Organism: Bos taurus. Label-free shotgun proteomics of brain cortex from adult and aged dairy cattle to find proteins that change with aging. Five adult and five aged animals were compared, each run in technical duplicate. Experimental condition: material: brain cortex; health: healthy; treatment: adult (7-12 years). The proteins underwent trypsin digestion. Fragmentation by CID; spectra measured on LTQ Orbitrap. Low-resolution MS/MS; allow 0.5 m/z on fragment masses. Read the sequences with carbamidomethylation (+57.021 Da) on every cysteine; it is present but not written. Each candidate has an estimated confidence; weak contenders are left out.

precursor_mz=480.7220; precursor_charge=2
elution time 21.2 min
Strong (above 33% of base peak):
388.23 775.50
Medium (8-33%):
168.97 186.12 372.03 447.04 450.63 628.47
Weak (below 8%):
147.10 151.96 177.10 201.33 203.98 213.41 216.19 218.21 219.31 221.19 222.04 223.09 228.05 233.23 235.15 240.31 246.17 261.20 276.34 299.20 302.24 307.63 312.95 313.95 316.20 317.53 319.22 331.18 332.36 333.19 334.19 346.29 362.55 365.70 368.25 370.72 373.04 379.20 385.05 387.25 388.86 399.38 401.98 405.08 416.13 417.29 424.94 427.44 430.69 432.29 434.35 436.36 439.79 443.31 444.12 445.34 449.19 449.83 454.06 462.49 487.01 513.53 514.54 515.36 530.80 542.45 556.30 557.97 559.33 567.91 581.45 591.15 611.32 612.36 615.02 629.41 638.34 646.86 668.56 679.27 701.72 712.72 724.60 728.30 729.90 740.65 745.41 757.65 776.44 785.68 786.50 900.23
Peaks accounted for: [(276.34, "y2"), (775.50, "y7"), (388.23, "y7 2+"), (186.12, "b2"), (786.50, "b8"), (168.97, "b2-NH3"), (776.44, "y7 iso1")]
Candidate: GQPSEGETR, 95%
Modifications: none
Precursor mass error: -1.4 ppm